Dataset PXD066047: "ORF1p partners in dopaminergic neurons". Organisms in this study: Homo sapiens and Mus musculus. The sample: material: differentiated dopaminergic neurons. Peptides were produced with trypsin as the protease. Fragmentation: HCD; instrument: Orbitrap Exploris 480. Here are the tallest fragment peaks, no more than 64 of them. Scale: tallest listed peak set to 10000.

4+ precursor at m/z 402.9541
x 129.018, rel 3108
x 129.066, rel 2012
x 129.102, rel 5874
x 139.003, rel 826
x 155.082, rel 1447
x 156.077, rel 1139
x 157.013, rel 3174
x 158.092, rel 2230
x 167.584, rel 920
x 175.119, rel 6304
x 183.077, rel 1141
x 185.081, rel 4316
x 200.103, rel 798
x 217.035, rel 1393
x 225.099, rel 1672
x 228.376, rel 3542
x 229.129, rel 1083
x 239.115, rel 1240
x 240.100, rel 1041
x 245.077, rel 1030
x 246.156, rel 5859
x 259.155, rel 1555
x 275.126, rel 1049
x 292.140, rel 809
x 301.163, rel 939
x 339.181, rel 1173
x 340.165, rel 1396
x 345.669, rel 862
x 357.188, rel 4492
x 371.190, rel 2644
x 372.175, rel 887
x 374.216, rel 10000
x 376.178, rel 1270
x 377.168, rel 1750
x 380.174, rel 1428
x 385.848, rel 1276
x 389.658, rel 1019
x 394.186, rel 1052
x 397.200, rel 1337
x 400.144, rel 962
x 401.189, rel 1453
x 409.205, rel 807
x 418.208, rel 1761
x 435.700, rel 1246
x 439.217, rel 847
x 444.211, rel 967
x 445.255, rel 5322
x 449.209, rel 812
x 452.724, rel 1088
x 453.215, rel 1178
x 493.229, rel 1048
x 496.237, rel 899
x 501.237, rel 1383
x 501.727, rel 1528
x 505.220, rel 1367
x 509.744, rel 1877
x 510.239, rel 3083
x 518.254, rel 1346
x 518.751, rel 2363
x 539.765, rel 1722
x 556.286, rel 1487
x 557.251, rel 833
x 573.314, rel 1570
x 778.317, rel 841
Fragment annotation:
  158.092 y1-NH3
  175.119 y1
  200.103 int QA
  229.129 a2
  239.115 b2-H2O
  240.100 b2-NH3
  246.156 y2
  345.669 b6-NH3 2+
  357.188 y3-NH3
  374.216 y3
  376.178 b3-H2O
  394.186 b3
  409.205 b7-H2O 2+
  418.208 b7 2+
  445.255 y4
  452.724 b8-H2O 2+
  453.215 b8-NH3 2+
  505.220 b4-NH3
  509.744 b9-H2O 2+
  510.239 b9-NH3 2+
  518.751 b9 2+
  556.286 y5-NH3
  573.314 y5
Ranking:
1. QQHQKGQSNQAQAR (confidence 99%)
Cleavages seen: 7 of 13
Protein: Insulin-like growth factor 2 mRNA-binding protein 1 (IGF2BP1, Q9NZI8)
Location: 562-575
Neutral mass: 1607.787 Da
Order taken from the database: Q1-H3, Q4-Q7, S8-N9